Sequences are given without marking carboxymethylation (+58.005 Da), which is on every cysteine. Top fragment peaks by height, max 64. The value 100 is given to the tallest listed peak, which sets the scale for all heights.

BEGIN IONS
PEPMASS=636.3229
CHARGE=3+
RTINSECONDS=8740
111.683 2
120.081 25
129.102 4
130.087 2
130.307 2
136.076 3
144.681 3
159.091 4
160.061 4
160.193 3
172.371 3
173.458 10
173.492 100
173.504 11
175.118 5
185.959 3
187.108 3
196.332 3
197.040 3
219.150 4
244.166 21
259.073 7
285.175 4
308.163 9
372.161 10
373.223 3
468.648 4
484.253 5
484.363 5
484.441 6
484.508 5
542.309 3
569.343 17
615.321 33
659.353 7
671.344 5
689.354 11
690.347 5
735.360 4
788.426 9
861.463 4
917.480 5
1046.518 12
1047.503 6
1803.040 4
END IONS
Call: TPITFEVEEFVPCIPK (good)
Theoretical neutral mass: 1905.9434 Da; Intensity explained: 39%; Backbone bonds with an ion: 6 of 15; From protein: Dedicator of cytokinesis protein 9 (DOCK9, Q9BZ29); Residues: 616-631; Organism: Homo sapiens
Interpreted peaks:
| m/z | ion |
|---|---|
| 615.321 | y5 |
| 120.081 | Imm-F |
| 244.166 | y2 |
| 1046.518 | b9 |
| 689.354 | b6 |
| 372.161 | internal PCI |
| 788.426 | b7 |
| 308.163 | y5²⁺ |
| 671.344 | b6-H2O |
| 917.480 | b8 |
| 861.463 | y7 |
| 129.102 | y1-H2O |
| 542.309 | b5-H2O |
| 130.087 | y1-NH3 |

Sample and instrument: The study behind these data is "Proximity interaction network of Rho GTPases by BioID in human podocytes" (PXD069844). Organism: Homo sapiens. BioID proximity labelling in immortalized human podocytes with BirA-tagged RhoA, Rac1 and Cdc42 baits. Baits cover wild-type, nucleotide-free and constitutively active forms to map interactors of each nucleotide state. The sample: material: immortalized podocytes, streptavidin pulldown; treatment: BioID bait Rac1; genotype: nucleotide-free mutant. For digestion, trypsin was used. Instrument used: Orbitrap Fusion.